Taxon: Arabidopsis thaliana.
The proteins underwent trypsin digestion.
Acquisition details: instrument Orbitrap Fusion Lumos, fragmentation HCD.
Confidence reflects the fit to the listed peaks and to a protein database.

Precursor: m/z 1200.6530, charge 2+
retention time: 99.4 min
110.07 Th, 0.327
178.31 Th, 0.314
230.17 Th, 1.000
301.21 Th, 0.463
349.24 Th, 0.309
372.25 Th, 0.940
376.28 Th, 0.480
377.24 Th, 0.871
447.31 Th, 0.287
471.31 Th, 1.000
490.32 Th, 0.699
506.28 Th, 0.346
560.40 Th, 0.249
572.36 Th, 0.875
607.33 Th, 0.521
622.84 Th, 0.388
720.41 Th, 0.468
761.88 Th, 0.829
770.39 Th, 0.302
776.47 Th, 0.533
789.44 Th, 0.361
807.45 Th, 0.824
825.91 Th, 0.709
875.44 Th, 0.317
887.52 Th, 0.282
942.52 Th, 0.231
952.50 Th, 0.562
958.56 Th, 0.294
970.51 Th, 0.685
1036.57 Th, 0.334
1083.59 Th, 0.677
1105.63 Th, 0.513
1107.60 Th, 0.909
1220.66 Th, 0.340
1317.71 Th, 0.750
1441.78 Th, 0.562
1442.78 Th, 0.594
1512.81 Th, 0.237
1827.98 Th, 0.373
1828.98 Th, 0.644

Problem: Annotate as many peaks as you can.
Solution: 230.17 -> cleaved tag, 349.24 -> a1, 376.28 -> y1, 377.24 -> b1, 447.31 -> y2, 506.28 -> b2, 560.40 -> y3, 607.33 -> b3, 720.41 -> b4, 776.47 -> y5, 789.44 -> b5-H2O, 807.45 -> b5, 942.52 -> a6, 952.50 -> b6-H2O, 970.51 -> b6, 1083.59 -> b7, 1105.63 -> y8, 1220.66 -> y9, 1317.71 -> y10

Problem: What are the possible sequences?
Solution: [TMT6plex]-FETLSYLPDLTDSELAK[TMT6plex] (99%)

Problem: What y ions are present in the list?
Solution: y1, y2, y3, y5, y8, y9 and y10.

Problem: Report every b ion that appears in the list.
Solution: b1, b2, b3, b4, b5, b6 and b7.

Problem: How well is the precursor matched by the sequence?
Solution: The calculated m/z equals 1200.6512; accordingly, the error equals +1.5 ppm.